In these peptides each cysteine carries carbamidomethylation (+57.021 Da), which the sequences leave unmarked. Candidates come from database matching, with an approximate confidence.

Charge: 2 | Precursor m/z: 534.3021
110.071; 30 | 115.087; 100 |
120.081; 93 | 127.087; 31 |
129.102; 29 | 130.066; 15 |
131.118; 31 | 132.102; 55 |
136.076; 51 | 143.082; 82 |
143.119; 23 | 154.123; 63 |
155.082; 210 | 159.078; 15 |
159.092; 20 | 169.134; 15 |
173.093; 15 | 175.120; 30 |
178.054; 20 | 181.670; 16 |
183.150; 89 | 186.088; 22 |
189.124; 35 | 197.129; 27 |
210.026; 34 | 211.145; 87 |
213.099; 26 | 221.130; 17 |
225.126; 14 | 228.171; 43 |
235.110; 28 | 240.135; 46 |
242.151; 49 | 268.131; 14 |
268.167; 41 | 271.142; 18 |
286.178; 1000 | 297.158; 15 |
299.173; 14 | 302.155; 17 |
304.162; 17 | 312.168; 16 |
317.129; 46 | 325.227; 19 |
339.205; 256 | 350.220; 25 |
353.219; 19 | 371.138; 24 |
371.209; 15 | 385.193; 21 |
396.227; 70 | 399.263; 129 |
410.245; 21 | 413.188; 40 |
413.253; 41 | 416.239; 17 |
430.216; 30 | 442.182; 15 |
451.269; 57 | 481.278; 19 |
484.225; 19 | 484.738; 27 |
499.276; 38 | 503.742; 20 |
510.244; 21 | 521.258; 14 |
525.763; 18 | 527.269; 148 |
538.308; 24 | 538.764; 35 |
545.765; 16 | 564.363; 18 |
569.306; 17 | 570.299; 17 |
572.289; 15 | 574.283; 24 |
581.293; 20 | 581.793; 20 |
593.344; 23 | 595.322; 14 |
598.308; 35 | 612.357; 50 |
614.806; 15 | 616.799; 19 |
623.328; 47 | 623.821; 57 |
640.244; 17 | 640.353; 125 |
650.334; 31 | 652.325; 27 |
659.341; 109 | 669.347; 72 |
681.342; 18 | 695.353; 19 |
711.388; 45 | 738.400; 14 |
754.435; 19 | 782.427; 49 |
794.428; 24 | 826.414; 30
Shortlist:
1) AAPLQGMLPGL | 99%
PTMs: none
Chemical formula: C48H82N12O13S
Calculated monoisotopic mass: 1066.5845 Da
Explained intensity: 50%
Observed mass: 1066.590 Da
Order taken from the database: none
Fragment matches: y1 (132.102) | y2 (189.124) | y3 (286.178) | y4 (399.263) | b2 (143.082) | b3 (240.135) | b4 (353.219) | b5 (481.278) | b6 (538.308) | b7 (669.347) | b8 (782.427) | y3-18 (268.167) | a2 (115.087) | a4 (325.227) | a8 (754.435) | LQG internal (299.173) | GML internal (302.155) | QGM internal (317.129) | PLQ internal (339.205) | PLQG internal (396.227) | APLQ internal (410.245) | LQGM internal (430.216) | PLQGM internal (527.269) | PLQGML internal (640.353)

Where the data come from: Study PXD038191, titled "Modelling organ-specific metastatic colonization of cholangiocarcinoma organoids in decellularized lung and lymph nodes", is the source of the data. Species: Homo sapiens. Proteolysis was carried out with trypsin. Instrument: Orbitrap Fusion Lumos, HCD.